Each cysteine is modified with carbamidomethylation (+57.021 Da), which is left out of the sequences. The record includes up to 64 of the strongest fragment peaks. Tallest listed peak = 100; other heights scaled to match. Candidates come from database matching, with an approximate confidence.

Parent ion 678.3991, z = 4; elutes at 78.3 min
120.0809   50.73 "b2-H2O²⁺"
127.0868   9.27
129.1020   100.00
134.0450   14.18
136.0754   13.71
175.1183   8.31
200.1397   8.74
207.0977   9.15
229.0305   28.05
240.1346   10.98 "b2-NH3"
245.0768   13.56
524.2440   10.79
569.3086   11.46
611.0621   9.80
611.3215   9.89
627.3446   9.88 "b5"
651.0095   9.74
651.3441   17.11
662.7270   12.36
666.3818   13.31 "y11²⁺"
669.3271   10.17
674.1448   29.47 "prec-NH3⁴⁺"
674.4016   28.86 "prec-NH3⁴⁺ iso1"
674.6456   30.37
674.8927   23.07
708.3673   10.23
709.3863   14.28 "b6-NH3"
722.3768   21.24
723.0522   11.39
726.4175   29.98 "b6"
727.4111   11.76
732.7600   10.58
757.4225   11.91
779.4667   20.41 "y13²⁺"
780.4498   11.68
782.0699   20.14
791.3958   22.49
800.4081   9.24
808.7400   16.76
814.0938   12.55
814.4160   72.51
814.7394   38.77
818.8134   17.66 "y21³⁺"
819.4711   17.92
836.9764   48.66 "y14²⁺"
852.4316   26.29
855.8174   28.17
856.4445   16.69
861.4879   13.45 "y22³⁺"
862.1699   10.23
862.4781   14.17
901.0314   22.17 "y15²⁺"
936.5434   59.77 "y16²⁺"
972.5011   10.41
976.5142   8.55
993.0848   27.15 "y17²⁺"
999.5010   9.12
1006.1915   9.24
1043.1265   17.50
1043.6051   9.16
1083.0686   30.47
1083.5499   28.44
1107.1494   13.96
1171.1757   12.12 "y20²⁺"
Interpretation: KQLEQVIAKDLLPSRDRQHLPLI
Conf.: 0.90
Modified residues: none
Error: +0.7 ppm
Explained intensity: 32%
Backbone bonds with an ion: 10 of 22
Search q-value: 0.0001
Source protein: Fibrinogen alpha chain (FGA, P02671)
Position in protein: 202-224
Measured neutral mass: 2709.567 Da

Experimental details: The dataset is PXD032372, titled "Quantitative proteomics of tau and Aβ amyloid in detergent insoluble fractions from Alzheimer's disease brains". The sample was taken from Homo sapiens. Sample details: material: frontal cortex; clinical group: Alzheimer's disease. Protease used: Lys-N. Instrument used: Orbitrap Eclipse. Fragmentation used: HCD.